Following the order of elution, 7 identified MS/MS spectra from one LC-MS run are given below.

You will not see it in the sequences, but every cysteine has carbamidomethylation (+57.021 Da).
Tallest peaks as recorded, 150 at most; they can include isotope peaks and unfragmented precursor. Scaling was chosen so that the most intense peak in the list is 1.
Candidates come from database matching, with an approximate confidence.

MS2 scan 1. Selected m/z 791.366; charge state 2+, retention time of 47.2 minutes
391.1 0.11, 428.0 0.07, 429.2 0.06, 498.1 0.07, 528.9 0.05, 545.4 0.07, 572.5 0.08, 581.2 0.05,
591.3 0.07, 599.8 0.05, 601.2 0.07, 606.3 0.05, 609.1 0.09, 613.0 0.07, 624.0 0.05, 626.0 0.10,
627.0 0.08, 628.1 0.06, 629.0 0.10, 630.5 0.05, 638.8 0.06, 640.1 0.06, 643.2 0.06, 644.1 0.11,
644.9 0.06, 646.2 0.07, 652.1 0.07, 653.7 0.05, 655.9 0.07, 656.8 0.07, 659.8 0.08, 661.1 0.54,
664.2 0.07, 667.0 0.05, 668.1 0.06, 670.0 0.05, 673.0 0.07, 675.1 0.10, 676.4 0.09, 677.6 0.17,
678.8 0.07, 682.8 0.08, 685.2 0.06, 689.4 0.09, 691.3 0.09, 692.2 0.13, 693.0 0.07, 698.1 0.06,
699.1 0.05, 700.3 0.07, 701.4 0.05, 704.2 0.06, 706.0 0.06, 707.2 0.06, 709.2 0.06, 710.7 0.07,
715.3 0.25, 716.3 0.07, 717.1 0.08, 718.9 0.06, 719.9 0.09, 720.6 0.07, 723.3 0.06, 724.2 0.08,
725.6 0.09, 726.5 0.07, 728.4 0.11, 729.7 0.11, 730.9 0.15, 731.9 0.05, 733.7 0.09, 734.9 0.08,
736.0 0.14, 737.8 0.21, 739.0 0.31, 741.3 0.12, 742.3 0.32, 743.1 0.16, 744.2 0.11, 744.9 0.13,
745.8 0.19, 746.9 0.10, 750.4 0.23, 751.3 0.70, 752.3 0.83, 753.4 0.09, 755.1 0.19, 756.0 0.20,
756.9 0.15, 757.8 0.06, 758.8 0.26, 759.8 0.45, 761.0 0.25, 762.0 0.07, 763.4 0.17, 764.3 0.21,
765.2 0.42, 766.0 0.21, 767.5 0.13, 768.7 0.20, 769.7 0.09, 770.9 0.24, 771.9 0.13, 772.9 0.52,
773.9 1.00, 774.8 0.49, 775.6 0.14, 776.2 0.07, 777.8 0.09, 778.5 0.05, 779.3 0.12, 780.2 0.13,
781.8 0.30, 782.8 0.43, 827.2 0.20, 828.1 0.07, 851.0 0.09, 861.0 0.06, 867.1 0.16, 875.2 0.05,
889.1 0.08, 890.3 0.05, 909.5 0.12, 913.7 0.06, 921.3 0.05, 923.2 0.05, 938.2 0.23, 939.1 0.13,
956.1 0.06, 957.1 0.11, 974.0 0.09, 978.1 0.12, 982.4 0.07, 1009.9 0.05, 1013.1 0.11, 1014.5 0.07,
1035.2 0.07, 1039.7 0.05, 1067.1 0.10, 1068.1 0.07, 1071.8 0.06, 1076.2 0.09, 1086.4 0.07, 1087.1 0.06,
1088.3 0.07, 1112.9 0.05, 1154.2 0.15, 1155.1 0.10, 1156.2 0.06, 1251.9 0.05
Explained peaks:
  591.3 y5-H2O
  644.1 b6
  644.9 b6 13C
  715.3 b7
  716.3 b7 13C
  756.0 y13++
  782.8 prec-H2O++
  1088.3 b10
Candidate: AENLSEAEEDYLAK [90%]
Formula: C67H104N16O28

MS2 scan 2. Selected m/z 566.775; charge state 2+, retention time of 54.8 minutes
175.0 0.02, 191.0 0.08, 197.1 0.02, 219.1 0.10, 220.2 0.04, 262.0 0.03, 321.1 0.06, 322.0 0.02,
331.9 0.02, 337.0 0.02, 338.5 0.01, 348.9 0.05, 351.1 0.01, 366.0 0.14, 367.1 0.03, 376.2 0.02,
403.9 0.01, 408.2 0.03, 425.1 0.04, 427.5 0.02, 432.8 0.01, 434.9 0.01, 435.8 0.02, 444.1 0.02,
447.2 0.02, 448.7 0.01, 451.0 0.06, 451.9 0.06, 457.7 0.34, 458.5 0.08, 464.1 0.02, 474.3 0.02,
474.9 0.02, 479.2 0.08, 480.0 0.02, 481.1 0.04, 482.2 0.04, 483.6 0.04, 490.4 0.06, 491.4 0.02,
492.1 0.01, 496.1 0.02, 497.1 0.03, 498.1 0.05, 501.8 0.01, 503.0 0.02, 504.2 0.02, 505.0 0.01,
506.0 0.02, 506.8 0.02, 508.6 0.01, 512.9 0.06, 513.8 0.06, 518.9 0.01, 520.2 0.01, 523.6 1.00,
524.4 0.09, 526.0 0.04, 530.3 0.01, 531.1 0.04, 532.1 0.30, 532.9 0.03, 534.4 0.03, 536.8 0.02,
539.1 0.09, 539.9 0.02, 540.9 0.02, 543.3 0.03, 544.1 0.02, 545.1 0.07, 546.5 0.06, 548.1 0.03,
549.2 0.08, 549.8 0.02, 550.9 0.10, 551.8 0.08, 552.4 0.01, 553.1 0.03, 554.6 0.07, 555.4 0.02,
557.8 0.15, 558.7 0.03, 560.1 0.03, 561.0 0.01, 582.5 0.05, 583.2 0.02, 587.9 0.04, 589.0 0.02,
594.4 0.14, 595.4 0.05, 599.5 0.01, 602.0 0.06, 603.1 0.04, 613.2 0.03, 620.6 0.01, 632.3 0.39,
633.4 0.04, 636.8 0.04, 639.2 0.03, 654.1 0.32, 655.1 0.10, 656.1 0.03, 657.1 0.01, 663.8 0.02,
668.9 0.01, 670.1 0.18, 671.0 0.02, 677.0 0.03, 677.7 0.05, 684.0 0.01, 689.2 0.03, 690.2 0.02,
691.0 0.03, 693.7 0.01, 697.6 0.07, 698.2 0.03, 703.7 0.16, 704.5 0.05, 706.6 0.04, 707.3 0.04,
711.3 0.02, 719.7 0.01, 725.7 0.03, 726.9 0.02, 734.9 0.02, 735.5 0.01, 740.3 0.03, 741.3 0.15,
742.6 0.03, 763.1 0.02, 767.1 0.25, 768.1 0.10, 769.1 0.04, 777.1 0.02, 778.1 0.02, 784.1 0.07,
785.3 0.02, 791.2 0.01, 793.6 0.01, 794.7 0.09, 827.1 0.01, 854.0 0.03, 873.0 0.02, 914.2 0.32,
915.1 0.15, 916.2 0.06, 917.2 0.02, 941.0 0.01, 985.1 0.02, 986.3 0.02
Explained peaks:
  191.0 a2
  219.1 b2
  262.0 y2
  366.0 b3
  367.1 b3 13C
  425.1 y3
  457.7 y7++
  479.2 b4
  480.0 b4 13C
  539.1 y4
  539.9 y4 13C
  557.8 prec-H2O++
  654.1 y5
  655.1 y5 13C
  767.1 y6
  768.1 y6 13C
  914.2 y7
  915.1 y7 13C
Candidate: FAFLDNYSR [99%]
Formula: C53H73N13O15

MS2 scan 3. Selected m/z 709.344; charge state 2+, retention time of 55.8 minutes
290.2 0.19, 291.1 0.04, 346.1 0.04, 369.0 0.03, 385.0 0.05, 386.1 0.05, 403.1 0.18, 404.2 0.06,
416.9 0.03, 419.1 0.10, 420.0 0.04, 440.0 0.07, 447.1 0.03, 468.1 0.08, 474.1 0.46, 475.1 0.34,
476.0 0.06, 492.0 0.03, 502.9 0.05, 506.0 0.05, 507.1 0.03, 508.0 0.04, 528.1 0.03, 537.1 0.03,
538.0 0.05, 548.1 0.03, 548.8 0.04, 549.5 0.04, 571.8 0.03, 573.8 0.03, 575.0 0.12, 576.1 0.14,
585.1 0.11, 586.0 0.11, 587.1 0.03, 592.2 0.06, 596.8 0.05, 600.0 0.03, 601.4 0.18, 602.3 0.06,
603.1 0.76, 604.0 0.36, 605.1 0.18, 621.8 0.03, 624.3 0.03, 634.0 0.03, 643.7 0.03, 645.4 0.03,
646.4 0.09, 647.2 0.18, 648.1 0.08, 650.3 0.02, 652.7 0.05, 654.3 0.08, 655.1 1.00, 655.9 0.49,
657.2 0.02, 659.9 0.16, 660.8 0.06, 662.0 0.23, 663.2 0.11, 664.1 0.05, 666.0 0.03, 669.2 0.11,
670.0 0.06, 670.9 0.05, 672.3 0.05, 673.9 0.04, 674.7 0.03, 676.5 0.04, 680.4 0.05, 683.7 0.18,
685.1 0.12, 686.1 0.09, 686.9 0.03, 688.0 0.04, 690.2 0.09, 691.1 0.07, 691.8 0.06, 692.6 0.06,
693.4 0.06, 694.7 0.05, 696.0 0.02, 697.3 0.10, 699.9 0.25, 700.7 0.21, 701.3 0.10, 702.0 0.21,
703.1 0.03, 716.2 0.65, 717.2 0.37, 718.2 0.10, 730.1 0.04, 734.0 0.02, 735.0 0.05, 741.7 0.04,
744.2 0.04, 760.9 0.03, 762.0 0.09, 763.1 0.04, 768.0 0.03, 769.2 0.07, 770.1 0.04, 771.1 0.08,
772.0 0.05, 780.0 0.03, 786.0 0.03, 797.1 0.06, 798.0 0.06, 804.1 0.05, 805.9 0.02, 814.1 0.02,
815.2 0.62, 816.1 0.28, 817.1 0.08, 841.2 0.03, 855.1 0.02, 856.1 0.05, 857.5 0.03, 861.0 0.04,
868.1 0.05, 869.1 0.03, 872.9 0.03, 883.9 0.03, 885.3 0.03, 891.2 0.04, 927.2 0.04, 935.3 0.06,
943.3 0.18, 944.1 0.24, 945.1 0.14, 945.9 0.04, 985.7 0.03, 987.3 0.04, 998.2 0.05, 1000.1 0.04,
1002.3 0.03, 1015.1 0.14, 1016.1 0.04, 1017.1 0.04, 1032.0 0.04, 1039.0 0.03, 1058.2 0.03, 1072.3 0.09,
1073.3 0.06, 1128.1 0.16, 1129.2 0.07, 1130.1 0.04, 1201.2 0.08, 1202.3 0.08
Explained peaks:
  346.1 b3
  403.1 y3
  404.2 y3 13C
  474.1 y4
  575.0 a5
  585.1 b5-H2O or y5-H2O
  586.0 b5-NH3
  587.1 b5-NH3 13C
  601.4 y10++
  603.1 y5 or b5
  685.1 b6-NH3
  702.0 b6
  703.1 b6 13C
  716.2 y6
  717.2 y6 13C
  815.2 y7 or b7
  927.2 b8-NH3
  943.3 y8
  944.1 b8
  945.1 b8 13C
  1015.1 b9
  1016.1 b9 13C
  1072.3 y9
  1073.3 y9 13C
  1201.2 y10
  1202.3 y10 13C
Candidate: TDEEQVIEALDR [99%]
Formula: C58H96N16O25

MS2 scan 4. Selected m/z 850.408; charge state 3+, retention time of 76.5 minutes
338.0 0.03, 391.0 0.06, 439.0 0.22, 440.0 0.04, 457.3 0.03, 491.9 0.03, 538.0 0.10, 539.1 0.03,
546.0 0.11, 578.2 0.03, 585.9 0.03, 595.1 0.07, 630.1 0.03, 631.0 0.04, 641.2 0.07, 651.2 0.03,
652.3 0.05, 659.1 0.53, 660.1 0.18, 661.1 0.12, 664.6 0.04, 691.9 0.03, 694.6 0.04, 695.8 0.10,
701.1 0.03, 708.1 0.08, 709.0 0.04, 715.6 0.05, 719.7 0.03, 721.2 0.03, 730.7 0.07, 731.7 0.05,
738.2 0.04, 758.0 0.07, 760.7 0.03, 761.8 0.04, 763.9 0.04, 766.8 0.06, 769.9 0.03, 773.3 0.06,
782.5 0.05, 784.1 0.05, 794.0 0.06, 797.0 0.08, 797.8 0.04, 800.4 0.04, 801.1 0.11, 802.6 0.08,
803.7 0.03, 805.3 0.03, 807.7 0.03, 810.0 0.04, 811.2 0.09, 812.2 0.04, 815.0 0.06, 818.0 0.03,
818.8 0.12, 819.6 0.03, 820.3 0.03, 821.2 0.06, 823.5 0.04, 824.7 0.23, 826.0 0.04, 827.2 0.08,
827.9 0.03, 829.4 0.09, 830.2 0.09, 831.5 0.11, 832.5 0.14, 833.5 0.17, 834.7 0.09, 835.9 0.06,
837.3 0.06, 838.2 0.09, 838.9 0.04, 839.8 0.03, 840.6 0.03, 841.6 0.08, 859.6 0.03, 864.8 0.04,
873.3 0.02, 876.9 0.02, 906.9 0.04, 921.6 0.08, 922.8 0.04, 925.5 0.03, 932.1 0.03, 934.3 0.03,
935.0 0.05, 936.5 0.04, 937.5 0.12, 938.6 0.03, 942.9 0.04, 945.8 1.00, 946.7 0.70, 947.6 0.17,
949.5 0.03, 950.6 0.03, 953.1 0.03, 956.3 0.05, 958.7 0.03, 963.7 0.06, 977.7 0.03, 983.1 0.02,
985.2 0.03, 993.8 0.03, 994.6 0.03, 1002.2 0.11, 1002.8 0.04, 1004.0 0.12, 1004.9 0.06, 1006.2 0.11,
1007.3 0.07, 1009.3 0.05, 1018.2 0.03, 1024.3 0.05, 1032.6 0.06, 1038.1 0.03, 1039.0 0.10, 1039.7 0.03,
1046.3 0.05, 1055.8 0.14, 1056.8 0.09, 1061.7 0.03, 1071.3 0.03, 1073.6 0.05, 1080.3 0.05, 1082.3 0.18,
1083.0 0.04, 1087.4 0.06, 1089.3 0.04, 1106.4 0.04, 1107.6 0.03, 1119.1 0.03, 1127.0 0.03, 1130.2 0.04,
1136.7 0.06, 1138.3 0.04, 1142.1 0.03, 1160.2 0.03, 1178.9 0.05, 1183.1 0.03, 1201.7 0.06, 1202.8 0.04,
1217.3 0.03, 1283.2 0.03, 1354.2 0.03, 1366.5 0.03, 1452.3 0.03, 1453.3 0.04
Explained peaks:
  338.0 y2
  439.0 y3
  440.0 y3 13C
  538.0 y4
  539.1 y4 13C
  546.0 b5
  651.2 y5
  659.1 b6
  660.1 b6 13C
  695.8 y12++
  708.1 y6
  709.0 y6 13C
  921.6 b17++
  945.8 y17++
  1002.2 y18++
  1006.2 b19++
  1055.8 b20++
  1089.3 b10
  1217.3 b12
Candidate: LDM[+15.9949]VAIPDFAAGAM[+15.9949]ENYGLVTYR [90%]
Formula: C113H173N27O36S2

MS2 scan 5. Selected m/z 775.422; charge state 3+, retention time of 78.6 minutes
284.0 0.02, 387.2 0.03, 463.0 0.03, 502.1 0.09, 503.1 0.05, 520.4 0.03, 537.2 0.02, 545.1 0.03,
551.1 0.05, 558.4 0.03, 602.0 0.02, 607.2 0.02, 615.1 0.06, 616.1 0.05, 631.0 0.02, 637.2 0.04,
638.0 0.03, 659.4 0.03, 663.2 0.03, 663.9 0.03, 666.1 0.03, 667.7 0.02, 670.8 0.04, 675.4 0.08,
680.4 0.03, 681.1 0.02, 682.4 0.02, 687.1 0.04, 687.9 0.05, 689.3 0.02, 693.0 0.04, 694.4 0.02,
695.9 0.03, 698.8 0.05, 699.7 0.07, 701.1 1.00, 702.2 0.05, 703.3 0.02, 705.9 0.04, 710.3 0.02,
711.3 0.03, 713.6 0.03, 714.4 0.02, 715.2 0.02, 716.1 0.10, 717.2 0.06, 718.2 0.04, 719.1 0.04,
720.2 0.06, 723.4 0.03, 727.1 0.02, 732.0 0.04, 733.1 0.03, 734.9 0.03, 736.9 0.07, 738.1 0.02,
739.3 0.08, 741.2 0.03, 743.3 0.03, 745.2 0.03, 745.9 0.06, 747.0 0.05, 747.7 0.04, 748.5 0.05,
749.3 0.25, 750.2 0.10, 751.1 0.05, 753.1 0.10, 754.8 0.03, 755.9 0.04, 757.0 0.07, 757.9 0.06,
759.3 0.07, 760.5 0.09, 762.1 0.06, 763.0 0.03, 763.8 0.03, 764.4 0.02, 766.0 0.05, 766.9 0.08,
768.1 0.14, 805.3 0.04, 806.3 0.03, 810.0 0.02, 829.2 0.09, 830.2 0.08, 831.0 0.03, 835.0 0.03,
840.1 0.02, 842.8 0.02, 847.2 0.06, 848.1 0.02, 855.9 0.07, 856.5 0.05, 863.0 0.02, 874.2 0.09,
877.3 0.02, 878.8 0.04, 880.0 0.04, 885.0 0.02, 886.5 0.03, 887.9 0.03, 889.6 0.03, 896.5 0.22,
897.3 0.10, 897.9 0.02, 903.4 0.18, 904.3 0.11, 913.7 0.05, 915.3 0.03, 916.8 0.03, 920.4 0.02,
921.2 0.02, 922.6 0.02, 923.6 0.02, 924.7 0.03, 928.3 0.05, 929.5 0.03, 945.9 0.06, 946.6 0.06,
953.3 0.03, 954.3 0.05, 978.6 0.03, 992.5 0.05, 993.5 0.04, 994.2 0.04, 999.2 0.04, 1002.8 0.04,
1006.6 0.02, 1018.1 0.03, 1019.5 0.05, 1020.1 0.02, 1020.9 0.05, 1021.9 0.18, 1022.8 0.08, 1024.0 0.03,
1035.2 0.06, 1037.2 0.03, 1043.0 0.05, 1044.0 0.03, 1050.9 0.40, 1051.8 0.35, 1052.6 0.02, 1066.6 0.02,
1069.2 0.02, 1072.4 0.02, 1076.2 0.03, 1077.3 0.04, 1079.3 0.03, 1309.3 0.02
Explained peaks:
  284.0 b3
  502.1 y4
  551.1 b6
  615.1 y5
  716.1 y6
  717.2 y6 13C
  829.2 y7
  903.4 b18-NH3++ or b18-H2O++
  928.3 y8
  929.5 y8 13C
Candidate: ALVPVANGTEPM[+15.9949]EAVITIDVLR [90%]
Formula: C102H174N26O33S

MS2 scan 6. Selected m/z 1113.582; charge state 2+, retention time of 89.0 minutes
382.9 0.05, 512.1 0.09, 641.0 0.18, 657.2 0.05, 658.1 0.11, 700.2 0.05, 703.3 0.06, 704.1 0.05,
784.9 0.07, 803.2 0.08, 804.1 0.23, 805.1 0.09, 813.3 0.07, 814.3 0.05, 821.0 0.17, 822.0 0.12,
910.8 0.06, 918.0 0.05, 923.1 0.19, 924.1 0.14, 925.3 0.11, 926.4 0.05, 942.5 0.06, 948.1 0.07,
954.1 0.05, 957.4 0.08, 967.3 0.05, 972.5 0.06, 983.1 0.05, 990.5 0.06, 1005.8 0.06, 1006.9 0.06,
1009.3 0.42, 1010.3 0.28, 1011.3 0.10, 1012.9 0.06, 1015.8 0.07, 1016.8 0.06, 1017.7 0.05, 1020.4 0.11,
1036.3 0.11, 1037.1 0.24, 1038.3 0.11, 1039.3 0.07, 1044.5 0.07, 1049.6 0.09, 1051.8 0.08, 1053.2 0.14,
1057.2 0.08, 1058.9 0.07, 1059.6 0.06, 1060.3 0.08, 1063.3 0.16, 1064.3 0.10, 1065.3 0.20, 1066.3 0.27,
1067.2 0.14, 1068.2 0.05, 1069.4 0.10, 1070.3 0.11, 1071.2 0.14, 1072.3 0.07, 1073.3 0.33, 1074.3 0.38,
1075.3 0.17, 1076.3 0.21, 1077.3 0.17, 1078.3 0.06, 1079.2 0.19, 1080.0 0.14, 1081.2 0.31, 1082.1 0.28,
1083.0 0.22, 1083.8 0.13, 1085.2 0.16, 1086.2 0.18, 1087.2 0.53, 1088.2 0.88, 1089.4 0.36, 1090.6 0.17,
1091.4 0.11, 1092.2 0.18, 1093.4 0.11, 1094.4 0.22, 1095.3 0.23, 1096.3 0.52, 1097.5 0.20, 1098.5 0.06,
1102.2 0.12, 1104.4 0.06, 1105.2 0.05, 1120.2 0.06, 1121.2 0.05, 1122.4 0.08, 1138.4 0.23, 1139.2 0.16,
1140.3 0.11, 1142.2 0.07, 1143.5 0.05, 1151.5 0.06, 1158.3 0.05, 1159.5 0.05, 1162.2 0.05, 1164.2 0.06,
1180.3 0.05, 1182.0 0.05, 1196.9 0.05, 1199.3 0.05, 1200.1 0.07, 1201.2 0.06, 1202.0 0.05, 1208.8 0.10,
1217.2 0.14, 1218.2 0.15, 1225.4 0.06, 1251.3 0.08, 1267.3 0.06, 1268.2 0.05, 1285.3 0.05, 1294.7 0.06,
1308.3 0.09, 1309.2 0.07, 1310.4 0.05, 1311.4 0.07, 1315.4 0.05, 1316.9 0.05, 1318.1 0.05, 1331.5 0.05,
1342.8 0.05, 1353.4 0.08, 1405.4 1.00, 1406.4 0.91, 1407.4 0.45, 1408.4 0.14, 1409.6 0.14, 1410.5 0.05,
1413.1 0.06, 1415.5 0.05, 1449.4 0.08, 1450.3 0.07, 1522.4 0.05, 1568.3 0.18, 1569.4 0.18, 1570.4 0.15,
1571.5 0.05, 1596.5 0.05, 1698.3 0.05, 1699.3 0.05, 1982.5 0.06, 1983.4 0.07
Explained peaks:
  382.9 b4-NH3
  512.1 b5-NH3
  641.0 b6-NH3
  658.1 b6
  700.2 y6
  803.2 b7-H2O
  804.1 b7-NH3
  805.1 b7-NH3 13C
  813.3 y7
  821.0 b7
  822.0 b7 13C
  1009.3 y9
  1010.3 y9 13C
  1049.6 y19++
  1060.3 a10
  1070.3 b10-H2O
  1071.2 b10-NH3
  1072.3 b10-NH3 13C
  1088.2 b10
  1138.4 y10
  1139.2 y10 13C
  1199.3 b11-H2O
  1217.2 b11
  1308.3 y12
  1309.2 y12 13C
  1405.4 y13
  1406.4 y13 13C
Candidate: QSIAEEYPGLEPVLDDLLPK [90%]
Formula: C101H160N22O34

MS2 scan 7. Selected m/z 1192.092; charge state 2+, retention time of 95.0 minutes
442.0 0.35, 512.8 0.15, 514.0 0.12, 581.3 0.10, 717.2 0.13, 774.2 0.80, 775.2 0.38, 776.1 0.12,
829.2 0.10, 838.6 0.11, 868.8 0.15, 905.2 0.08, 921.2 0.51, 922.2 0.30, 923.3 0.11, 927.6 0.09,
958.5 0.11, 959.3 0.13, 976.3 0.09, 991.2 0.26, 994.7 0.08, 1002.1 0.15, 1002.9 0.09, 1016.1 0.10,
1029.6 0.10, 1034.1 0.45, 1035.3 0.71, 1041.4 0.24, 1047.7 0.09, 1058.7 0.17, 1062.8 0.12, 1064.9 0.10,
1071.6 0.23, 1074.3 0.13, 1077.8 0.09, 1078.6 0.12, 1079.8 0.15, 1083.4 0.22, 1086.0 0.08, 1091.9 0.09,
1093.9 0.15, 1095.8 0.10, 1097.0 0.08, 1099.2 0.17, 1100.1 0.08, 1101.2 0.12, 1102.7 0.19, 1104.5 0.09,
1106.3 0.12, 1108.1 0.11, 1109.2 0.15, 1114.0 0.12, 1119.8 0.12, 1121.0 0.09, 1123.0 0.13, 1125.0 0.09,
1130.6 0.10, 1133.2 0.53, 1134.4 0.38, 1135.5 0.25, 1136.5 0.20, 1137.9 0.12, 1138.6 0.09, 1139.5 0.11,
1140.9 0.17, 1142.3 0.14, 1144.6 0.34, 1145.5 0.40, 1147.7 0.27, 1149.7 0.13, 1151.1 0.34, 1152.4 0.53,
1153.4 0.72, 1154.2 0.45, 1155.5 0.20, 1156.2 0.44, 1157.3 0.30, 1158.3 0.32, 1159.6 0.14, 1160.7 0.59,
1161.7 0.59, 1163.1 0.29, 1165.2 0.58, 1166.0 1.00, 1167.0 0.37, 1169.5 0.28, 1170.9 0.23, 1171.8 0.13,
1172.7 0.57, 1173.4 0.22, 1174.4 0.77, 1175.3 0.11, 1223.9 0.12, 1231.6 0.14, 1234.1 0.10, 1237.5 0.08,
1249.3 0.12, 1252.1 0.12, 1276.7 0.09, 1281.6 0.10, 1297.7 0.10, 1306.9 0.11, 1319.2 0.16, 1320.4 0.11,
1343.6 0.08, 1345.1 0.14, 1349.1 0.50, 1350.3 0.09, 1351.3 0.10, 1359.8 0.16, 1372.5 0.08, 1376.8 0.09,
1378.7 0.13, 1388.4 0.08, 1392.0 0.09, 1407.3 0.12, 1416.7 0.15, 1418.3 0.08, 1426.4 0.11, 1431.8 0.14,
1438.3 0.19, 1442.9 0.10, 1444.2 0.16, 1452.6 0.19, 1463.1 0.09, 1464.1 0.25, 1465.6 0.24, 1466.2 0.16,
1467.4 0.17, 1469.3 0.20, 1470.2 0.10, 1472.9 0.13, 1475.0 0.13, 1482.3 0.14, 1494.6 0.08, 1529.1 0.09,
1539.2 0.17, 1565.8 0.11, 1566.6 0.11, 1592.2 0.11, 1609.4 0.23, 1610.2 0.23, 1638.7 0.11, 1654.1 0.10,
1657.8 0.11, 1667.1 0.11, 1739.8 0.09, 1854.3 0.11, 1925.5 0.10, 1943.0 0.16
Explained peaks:
  442.0 b4 or y4
  717.2 y7
  774.2 y8
  775.2 y8 13C
  921.2 y9
  922.2 y9 13C
  1739.8 y16
Candidate: LQAESDSGEFWVLFGGFAPIGR [90%]
Formula: C111H159N27O32

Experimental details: Untargeted LC-MS runs of samples labelled Opuntia (prickly pear cactus), in two groups coded E and EndoR that were acquired on different occasions. Digestion: trypsin. Precursor fragmentation: CID. Low-resolution MS/MS; allow 0.5 m/z on fragment masses.